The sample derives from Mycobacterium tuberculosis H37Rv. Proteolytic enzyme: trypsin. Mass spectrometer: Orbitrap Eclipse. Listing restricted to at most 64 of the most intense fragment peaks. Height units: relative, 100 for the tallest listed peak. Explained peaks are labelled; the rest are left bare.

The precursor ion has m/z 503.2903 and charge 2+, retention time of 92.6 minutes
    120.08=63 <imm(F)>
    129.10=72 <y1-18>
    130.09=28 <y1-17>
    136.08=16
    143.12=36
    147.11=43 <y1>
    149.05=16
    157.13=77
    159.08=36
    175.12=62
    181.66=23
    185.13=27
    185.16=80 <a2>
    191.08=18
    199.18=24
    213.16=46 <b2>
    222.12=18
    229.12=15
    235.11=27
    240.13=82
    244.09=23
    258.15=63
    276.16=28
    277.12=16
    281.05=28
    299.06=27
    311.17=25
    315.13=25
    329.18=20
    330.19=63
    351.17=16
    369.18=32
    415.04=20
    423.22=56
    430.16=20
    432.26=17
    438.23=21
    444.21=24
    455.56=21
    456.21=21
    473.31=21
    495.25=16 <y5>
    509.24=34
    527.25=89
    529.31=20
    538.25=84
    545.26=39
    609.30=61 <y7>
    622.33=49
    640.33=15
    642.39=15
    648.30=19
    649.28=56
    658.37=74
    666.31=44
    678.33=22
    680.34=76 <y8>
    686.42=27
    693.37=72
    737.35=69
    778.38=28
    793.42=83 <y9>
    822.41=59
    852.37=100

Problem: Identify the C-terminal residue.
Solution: Lysine, K.

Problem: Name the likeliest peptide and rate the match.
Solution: IVIAGGFGSGK - secure, 99%

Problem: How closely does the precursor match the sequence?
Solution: Calculation gives m/z 503.2900, hence an error of +0.6 ppm.

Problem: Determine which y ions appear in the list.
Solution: y1, y5, y7, y8 and y9.

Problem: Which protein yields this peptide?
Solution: Probable ATP/GTP-binding protein (Rv3362c, O50391), residues 16 to 26.

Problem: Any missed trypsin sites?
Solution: Count: 0.